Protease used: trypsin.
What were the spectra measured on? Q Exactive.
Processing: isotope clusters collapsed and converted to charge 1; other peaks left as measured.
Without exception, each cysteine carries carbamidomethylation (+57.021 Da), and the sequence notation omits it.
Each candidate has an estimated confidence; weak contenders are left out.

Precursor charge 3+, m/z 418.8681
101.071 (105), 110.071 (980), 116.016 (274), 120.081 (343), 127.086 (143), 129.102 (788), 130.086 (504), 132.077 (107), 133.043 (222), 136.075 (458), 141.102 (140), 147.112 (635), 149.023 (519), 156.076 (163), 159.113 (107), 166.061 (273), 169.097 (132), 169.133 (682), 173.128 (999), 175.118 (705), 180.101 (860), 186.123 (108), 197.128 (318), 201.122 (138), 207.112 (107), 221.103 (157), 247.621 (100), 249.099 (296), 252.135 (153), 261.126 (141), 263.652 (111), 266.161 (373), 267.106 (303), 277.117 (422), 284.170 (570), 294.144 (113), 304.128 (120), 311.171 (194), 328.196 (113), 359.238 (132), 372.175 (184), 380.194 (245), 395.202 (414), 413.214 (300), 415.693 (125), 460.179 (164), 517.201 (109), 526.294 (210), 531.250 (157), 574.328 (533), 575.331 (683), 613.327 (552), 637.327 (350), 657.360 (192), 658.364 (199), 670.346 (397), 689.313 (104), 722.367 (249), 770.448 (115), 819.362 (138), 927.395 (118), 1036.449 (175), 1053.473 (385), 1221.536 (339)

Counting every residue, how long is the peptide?
11 amino acid residues.

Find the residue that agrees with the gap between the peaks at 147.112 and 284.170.
Difference 137.058, in line with histidine (H) (residue mass 137.059).

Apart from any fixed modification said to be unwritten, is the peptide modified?
Modifications to report: none.

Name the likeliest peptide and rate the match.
{"NPVNCGSIEHK": "99%"}

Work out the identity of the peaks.
110.071 Imm-H, 129.102 y1-H2O, 147.112 y1, 284.170 y2, 613.327 y5, 130.086 y1-NH3, 395.202 y3-H2O, 670.346 y6, 266.161 y2-H2O, 413.214 y3, 380.194 internal IEH, 133.043 Imm-C(cam), 526.294 y4, 311.171 b3, 415.693 y7++, 927.395 y8-NH3, 294.144 b3-NH3, 263.652 y4++, 207.112 y3++

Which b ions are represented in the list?
b3.

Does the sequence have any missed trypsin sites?
Missed sites: 0.